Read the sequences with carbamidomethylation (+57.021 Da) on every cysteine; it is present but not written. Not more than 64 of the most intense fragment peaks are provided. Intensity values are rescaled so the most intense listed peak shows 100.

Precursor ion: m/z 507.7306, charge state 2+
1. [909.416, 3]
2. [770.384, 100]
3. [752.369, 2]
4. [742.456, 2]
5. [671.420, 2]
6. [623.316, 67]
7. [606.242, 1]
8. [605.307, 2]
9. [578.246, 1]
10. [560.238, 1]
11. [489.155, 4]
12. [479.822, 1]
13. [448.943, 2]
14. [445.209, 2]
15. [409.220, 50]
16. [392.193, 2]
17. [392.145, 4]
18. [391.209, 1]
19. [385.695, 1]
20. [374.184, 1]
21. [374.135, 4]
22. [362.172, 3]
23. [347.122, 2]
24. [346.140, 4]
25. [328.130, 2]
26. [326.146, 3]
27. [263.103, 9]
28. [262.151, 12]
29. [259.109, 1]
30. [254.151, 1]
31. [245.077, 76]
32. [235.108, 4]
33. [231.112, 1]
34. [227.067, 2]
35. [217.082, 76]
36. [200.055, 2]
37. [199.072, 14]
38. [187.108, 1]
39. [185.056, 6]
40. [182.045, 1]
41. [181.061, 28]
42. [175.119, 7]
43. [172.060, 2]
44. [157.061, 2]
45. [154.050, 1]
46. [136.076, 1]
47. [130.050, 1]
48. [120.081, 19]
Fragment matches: y1 +R at 175.12, y2 +S at 262.15, y3 +F at 409.22, y5 +DV at 623.32, y6 +F at 770.38, y6 2+ at 385.70, b2 +DE at 245.08, b3 +F at 392.15, b5 +DV at 606.24, y3-H2O at 391.21, y3-NH3 at 392.19, y5-H2O at 605.31, y6-H2O at 752.37, b2-H2O at 227.07, b3-H2O at 374.14, a2 at 217.08, a5 at 578.25, int FS at 235.11, int FD at 263.10, int FDV at 362.17, imm F at 120.08
Assignment: DEFDVFSR [98%]
Formula: C45H63N11O16
Error: +1.2 ppm
Bond coverage: 5 of 7
Precursor neutral mass: 1013.447 Da
Order taken from the database: D1-E2, D4-V5

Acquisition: Taxonomy: Homo sapiens. MS2 fragmentation method: HCD.